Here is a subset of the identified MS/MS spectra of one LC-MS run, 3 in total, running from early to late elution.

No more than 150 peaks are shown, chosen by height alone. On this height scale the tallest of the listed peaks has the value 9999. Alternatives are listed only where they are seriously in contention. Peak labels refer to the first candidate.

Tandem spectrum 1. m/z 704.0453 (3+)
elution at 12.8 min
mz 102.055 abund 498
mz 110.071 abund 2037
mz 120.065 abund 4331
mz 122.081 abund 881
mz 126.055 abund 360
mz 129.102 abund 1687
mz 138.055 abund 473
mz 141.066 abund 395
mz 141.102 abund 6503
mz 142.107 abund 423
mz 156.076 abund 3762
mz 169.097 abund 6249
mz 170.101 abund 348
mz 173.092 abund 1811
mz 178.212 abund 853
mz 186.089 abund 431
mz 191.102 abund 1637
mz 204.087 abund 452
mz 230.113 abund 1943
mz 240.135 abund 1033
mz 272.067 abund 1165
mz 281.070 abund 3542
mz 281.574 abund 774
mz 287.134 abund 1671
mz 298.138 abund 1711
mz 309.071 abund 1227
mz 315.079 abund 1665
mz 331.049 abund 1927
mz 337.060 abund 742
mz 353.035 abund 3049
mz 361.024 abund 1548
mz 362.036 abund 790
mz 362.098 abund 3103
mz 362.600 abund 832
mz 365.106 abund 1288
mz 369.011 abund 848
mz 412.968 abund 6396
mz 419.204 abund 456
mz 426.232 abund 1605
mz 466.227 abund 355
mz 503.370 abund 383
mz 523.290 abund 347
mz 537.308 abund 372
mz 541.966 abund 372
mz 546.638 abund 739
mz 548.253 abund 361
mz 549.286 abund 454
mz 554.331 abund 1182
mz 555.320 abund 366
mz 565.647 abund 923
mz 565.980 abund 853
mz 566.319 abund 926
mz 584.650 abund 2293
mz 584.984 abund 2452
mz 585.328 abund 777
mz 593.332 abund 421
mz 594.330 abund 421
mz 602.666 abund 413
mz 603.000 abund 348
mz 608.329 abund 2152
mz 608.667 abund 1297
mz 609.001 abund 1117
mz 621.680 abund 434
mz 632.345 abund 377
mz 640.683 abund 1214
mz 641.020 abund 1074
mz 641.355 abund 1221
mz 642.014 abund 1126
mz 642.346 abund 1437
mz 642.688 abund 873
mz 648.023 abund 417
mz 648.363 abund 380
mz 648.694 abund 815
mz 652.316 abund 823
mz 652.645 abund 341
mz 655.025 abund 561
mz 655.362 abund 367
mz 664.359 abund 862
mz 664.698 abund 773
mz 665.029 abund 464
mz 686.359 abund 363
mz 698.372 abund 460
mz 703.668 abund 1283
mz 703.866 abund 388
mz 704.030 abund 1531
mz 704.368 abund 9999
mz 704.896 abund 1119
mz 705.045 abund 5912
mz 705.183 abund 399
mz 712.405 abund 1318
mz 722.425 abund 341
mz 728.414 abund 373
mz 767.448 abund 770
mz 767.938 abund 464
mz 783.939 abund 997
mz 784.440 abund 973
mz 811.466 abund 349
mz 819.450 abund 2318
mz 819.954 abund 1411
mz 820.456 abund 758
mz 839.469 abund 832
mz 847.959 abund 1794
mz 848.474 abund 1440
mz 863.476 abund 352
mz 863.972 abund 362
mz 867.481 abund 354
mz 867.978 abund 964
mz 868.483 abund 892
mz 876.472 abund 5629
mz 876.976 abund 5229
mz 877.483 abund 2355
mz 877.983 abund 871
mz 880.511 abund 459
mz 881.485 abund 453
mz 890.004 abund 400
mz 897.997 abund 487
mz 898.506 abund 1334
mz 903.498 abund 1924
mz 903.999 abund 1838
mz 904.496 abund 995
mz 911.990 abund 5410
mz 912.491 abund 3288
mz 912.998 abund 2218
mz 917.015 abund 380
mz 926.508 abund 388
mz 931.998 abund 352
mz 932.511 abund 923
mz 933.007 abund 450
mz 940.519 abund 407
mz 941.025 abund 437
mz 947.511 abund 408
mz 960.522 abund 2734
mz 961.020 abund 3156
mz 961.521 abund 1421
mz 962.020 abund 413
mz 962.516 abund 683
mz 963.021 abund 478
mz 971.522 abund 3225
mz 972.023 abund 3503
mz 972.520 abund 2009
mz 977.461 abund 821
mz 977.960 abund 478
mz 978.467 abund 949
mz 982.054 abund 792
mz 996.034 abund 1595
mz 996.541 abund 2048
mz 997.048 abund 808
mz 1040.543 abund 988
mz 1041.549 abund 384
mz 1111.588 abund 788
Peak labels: y1-H2O+ (102.055); y1+ (120.065); a2+ (141.102); a2+ 13C (142.107); b2+ (169.097); b2+ 13C (170.101); y2-H2O+ (173.092); int(GGA) (186.089); y2+ (191.102); y3-H2O+ (230.113); int(APA) (240.135); y4-H2O+ (287.134); int(PAE) (298.138); int(PAEK) (426.232); b5+ (466.227); int(PAEKK) (554.331); b6+ (594.330); y17-NH3++ (686.359); precursor-NH3+++ (698.372); b7+ (722.425); b16++ (767.448); b18++ (839.469); b9-NH3+ (863.476); b19++ (867.978); b19++ 13C (868.483); b20++ (903.498); b20++ 13C (903.999); b20++ 13C2 (904.496); b21++ (931.998); b22++ (960.522); b22++ 13C (961.020); b22++ 13C2 (961.521); b22++ 13C3 (962.020); y22++ (971.522); y22++ 13C (972.023); y22++ 13C2 (972.520); b23++ (996.034); b23++ 13C (996.541); b23++ 13C2 (997.048)
Interpretation: PAPAEKKSAPKKTGAASGGAGGAT
Chance of being right: 90%
Bonds covered: 11 of 23
Neutral mass: 2109.114 Da

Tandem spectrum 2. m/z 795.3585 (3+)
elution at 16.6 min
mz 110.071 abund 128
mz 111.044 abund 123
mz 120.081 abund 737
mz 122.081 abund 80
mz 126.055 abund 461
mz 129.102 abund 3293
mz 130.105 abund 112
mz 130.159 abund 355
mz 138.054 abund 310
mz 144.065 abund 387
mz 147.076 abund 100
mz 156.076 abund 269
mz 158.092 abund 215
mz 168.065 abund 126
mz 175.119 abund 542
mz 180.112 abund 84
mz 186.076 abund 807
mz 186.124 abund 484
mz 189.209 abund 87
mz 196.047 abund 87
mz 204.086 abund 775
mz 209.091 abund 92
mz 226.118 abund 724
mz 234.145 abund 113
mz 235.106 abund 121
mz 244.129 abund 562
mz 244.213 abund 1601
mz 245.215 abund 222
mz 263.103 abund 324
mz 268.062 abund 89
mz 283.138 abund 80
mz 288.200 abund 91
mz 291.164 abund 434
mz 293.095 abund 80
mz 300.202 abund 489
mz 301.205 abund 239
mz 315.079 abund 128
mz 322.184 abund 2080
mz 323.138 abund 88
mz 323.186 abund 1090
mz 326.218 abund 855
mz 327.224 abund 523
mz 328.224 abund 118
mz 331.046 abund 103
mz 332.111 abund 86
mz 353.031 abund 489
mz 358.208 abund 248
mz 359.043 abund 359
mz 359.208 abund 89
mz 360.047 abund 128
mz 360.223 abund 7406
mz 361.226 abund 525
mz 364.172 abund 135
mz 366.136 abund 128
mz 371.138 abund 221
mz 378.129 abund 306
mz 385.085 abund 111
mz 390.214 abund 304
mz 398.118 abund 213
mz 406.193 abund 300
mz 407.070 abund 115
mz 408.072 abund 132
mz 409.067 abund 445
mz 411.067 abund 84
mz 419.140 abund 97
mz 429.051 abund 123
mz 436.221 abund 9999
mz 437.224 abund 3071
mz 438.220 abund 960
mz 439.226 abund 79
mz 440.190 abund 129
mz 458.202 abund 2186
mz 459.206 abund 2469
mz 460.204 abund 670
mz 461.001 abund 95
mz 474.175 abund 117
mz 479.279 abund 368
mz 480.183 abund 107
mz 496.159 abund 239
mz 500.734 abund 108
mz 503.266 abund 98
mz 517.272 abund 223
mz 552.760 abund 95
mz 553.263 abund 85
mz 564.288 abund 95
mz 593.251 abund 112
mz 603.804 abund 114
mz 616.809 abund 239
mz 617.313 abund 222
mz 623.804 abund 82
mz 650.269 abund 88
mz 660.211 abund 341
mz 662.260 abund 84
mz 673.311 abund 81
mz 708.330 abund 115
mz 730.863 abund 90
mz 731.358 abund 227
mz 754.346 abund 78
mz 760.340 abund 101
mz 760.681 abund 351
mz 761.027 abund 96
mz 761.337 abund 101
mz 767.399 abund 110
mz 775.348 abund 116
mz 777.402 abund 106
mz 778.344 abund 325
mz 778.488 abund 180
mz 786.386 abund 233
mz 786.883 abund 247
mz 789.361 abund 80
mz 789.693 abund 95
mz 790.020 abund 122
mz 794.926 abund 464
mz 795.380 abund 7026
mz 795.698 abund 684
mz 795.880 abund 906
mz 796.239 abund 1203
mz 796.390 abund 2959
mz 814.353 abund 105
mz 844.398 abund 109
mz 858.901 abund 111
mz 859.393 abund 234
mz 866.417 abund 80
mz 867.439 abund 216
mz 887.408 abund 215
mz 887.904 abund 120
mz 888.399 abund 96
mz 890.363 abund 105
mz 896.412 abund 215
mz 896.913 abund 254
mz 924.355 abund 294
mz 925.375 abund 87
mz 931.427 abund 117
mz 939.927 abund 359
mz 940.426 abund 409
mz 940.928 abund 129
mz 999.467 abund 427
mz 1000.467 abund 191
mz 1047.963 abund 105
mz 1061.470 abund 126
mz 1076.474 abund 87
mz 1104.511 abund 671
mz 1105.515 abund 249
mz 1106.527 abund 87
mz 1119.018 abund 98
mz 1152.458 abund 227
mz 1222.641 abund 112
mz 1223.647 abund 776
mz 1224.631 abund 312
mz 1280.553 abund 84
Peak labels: F immonium (120.081); y2+ (234.145); a2+ (235.106); b2+ (263.103); y3+ (291.164); b3+ (378.129); y4+ (406.193); y10++ (552.760); y10++ 13C (553.263); b5+ (593.251); y11++ (616.809); y11++ 13C (617.313); y6+ (650.269); y13++ (730.863); precursor-H2O+++ (789.361); precursor-H2O+++ 13C (789.693); precursor-H2O+++ 13C2 (790.020); y15-NH3++ (844.398); b15-H2O++ (858.901); b15-NH3++ (859.393); y16-H2O++ (887.408); y16-H2O++ 13C (887.904); y16-H2O++ 13C2 (888.399); y16++ (896.412); y16++ 13C (896.913); b8+ (924.355); y17-NH3++ (931.427); y17++ (939.927); y17++ 13C (940.426); y17++ 13C2 (940.928); y19++ (1061.470); y10+ (1104.511); y10+ 13C (1105.515); y10+ 13C2 (1106.527); y20++ (1119.018); b10+ (1152.458); b11+ (1280.553)
Interpretation: FDDKSSEDIDKPTKQEDDGKS
Chance of being right: 90%
Bonds covered: 12 of 20
Neutral mass: 2383.054 Da

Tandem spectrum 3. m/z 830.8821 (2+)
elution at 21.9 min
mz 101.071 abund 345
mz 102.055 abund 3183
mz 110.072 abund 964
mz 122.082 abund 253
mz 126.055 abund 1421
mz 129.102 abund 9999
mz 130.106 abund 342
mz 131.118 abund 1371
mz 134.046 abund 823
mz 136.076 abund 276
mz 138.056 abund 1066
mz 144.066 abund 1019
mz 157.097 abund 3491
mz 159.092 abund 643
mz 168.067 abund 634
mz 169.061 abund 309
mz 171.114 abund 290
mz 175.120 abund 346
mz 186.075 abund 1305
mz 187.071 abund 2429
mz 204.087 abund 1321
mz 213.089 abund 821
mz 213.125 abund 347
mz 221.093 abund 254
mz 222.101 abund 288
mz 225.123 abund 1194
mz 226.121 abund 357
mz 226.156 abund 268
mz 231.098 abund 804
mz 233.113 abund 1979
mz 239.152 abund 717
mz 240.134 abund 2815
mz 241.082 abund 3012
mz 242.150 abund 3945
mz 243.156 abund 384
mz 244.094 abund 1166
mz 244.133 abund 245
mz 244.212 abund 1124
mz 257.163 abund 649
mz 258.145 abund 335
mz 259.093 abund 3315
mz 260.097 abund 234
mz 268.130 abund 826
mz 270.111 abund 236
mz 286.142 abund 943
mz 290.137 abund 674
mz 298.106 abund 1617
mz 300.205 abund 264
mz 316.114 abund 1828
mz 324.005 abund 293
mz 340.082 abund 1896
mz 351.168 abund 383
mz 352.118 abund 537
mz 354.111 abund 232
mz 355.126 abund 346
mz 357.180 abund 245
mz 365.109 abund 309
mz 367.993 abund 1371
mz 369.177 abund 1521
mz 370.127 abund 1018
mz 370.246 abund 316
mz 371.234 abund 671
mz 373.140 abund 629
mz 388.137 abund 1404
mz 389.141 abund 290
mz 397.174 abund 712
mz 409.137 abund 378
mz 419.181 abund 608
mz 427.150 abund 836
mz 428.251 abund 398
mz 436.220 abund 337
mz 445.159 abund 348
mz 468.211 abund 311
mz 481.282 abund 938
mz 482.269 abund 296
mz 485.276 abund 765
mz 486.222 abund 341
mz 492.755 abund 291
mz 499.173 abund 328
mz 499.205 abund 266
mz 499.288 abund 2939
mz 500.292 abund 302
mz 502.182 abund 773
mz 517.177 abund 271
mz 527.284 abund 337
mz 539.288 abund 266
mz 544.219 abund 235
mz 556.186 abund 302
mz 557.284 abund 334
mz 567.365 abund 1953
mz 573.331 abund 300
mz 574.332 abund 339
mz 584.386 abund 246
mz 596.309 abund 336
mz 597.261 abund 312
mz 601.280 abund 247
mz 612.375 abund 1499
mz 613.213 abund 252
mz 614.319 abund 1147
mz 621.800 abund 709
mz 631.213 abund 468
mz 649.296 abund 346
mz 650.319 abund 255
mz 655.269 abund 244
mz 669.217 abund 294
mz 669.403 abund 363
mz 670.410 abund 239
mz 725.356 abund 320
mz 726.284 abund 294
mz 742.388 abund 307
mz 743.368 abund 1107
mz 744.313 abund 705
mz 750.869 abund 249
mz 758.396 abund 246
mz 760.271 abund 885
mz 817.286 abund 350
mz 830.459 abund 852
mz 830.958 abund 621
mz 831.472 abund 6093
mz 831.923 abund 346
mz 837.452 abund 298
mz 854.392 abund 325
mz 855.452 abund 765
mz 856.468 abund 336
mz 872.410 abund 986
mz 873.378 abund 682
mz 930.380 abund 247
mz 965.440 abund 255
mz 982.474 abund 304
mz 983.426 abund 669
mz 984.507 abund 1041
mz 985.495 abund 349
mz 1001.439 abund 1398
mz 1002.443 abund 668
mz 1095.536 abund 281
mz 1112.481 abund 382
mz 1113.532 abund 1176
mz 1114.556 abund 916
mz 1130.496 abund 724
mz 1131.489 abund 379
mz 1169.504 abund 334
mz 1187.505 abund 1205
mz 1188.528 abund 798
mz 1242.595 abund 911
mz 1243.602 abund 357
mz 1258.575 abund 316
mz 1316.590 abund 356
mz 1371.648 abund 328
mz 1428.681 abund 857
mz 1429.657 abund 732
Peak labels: Q immonium (101.071); E immonium (102.055); y1+ (134.046); b2-NH3+ (225.123); y2+ (233.113); b2+ (242.150); b2+ 13C (243.156); y3+ (290.137); b3+ (370.246); y4+ (419.181); b4-H2O+ (481.282); b4-NH3+ (482.269); b9++ (492.755); b4+ (499.288); b4+ 13C (500.292); b10++ (557.284); b5+ (612.375); b11++ (621.800); b6+ (669.403); b6+ 13C (670.410); b8-H2O+ (837.452); b8+ (855.452); b9+ (984.507); b10-H2O+ (1095.536); b10+ (1113.532); b11+ (1242.595); b11+ 13C (1243.602); b12+ (1371.648); b13+ (1428.681)
Interpretation: IQKELGGEEEEEGVD
Chance of being right: 99%
Bonds covered: 12 of 14
Neutral mass: 1659.750 Da

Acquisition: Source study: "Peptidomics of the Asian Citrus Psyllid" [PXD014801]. Species of origin: Diaphorina citri. The study develops methods to extract endogenous peptides from the Asian citrus psyllid, the insect vector of the bacteria causing Huanglongbing, and describes its native peptidome with a focus on candidate neuropeptides. Phenol, chloroform/methanol and TCA/acetone extraction methods were compared. Peptides extracted with phenol, chloroform/methanol or TCA/acetone methods, separated by centrifugal ultrafiltration, desalted, and analysed by high-resolution LC-MS/MS on an Orbitrap Fusion Lumos. The peptides went into the measurement without being digested by a protease. Which instrument? Orbitrap Fusion Lumos.